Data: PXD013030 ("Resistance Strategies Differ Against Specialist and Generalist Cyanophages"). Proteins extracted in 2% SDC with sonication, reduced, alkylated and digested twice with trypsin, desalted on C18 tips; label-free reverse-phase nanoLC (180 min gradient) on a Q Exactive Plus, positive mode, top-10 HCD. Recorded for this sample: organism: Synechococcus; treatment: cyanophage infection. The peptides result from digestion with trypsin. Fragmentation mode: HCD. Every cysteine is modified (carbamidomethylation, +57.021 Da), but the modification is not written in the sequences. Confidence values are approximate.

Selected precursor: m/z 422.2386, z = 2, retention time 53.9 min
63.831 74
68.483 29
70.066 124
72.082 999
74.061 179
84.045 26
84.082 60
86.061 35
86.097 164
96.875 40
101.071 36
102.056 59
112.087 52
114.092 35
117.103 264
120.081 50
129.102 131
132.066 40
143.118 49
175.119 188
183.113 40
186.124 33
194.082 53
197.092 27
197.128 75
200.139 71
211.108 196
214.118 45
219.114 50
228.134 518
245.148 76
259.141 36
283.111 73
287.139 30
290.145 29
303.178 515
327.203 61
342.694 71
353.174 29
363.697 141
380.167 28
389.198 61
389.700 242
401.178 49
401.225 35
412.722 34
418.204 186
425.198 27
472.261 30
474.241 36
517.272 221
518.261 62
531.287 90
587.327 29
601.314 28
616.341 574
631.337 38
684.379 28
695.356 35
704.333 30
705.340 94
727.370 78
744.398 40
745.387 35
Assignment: VQVVDQR
P(correct): 0.99
Mods: none
Mass error: +1.9 ppm
Intensity explained: 58%
Cleavages seen: 6 of 6
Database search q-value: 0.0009
Measured neutral mass: 842.463 Da
Order not shown by the fragments: none
Matched peaks: Imm-V at 72.082; Imm-Q-NH3 at 84.045; Imm-Q at 101.071; Imm-R-NH3 at 112.087; y1+ at 175.119; a2+ at 200.139; b2-NH3+ at 211.108; b2+ at 228.134; y4++ at 259.141; y2+ at 303.178; b3+ at 327.203; y6-H2O++ at 363.697; y3-NH3+ at 401.178; y3+ at 418.204; y4+ at 517.272; y5+ at 616.341; y6-NH3+ at 727.370; y6+ at 744.398